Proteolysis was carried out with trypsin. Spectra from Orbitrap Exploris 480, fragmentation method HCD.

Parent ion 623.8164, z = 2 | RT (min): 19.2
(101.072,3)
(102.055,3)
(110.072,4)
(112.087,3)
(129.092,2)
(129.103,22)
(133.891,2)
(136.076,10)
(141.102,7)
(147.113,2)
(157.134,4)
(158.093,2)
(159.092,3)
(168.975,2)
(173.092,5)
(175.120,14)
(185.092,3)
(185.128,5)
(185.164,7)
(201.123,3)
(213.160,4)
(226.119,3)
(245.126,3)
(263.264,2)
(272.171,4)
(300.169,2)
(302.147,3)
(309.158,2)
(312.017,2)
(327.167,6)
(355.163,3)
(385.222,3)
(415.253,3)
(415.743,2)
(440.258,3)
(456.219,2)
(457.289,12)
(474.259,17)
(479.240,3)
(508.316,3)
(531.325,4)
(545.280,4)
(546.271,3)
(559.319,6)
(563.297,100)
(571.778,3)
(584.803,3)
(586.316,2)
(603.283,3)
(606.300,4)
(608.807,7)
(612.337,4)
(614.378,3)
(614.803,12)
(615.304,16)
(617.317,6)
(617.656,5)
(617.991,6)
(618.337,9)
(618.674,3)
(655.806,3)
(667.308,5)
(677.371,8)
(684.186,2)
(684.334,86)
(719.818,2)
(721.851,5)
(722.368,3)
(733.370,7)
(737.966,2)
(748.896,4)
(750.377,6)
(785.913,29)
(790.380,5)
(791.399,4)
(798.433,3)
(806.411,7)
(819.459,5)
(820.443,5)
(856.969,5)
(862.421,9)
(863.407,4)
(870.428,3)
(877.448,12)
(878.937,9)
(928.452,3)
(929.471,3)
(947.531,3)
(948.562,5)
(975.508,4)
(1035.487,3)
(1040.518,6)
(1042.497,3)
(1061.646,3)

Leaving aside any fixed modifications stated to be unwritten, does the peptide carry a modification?
No, nothing to report.

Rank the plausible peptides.
SPDRLDPFGSR - 99%

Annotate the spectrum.
175.120: y1; 563.297: y5; 791.399: y7; 474.259: y8 2+; 185.092: b2; 456.219: b4; 684.334: b6; 928.452: b8; 158.093: y1-NH3; 245.126: y2-NH3; 302.147: y3-NH3; 545.280: y5-H2O; 546.271: y5-NH3; 571.778: y10-NH3 2+; 667.308: b6-NH3; 614.803: p-H2O 2+; 615.304: p-NH3 2+; 385.222: int. DRL; 112.087: R-NH3 immonium

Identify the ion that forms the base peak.
m/z 563.297 is due to y5, that is, the last 5 residues (PFGSR), charge 1+.

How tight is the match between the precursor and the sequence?
Referenced to the computed m/z of 623.8124, the error is +6.5 ppm.